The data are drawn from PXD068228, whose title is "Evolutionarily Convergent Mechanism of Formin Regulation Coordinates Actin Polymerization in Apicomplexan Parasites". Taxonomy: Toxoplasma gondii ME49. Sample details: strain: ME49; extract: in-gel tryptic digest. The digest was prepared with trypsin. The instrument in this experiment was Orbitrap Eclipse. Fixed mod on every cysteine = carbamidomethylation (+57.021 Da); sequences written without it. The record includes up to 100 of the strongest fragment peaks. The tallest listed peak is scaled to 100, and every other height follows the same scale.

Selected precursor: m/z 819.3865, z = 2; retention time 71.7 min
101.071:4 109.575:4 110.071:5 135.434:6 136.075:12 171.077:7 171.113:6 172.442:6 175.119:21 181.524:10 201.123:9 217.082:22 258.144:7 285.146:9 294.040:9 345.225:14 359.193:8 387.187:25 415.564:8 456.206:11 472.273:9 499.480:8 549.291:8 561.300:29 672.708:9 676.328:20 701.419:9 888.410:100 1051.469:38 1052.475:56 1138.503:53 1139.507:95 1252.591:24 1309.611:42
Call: TDLGLSYPDDSELGR - secure, 99%
Precursor error: +0.2 ppm
Bonds covered: 9 of 14
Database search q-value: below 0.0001
Neutral mass: 1636.758 Da
Order taken from the database: T1-D2, L3-G4, P8-D9, S11-E12, L13-G14
Fragment assignments: 136.075 is immonium Y, 171.113 is internal LG, 175.119 is y1, 201.123 is internal LS, 217.082 is b2, 258.144 is internal GLS, 345.225 is y3, 359.193 is a4, 387.187 is b4, 561.300 is y5, 676.328 is y6, 888.410 is y8, 1051.469 is y9, 1138.503 is y10